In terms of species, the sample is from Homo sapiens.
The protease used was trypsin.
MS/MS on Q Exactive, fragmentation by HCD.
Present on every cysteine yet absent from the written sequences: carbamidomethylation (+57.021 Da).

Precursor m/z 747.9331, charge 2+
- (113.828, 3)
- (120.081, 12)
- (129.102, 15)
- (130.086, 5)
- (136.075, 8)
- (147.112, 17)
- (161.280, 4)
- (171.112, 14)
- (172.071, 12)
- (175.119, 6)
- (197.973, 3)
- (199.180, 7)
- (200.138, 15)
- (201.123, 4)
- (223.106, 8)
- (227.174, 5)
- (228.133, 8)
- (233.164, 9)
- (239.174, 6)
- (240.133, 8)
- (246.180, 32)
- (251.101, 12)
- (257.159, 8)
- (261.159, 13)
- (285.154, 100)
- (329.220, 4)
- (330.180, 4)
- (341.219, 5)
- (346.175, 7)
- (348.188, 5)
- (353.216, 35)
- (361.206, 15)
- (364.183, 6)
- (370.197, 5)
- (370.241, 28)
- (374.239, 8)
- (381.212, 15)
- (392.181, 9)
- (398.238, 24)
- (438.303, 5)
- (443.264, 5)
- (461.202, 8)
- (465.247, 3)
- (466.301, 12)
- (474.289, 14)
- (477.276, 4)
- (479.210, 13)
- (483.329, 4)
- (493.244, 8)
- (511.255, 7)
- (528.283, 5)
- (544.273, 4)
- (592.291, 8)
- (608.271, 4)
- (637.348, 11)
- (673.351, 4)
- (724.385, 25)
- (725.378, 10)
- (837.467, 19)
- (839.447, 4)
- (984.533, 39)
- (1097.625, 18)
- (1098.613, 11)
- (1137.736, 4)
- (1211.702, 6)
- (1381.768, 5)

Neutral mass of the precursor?
(m/z − 1.00728) × 2 = 1493.852 Da.

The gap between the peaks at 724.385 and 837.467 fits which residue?
The difference is 113.082, which corresponds to leucine or isoleucine (L/I), residue mass 113.084.

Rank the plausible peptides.
IGNLLFLSYLDVK
Confidence: firm, 99%
Also possible: none close

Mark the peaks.
120.081: imm(F), 129.102: y1-H2O, 130.086: y1-NH3, 136.075: imm(Y), 147.112: y1, 171.112: b2, 172.071: int. GN, 199.180: int. LL-CO, 200.138: int. NL-CO, 201.123: int. LS, 223.106: int. SY-CO, 227.174: int. LL, 228.133: int. NL, 233.164: int. LF-CO, 246.180: y2, 251.101: int. SY, 257.159: a3, 261.159: int. LF, 285.154: b3, 330.180: int. FLS-H2O, 341.219: int. NLL, 346.175: int. LSY-H2O, 348.188: int. FLS, 361.206: y3, 364.183: int. LSY, 370.241: a4, 374.239: int. LLF, 381.212: b4-NH3, 392.181: int. YLD, 398.238: b4, 474.289: y4, 479.210: int. SYLD, 511.255: int. FLSY, 637.348: y5, 724.385: y6, 837.467: y7, 984.533: y8, 1097.625: y9, 1381.768: y12

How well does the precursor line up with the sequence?
By calculation the m/z is 747.9320, which means an error of +1.5 ppm.

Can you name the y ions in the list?
y1, y2, y3, y4, y5, y6, y7, y8, y9 and y12.

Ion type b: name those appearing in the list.
b2, b3 and b4.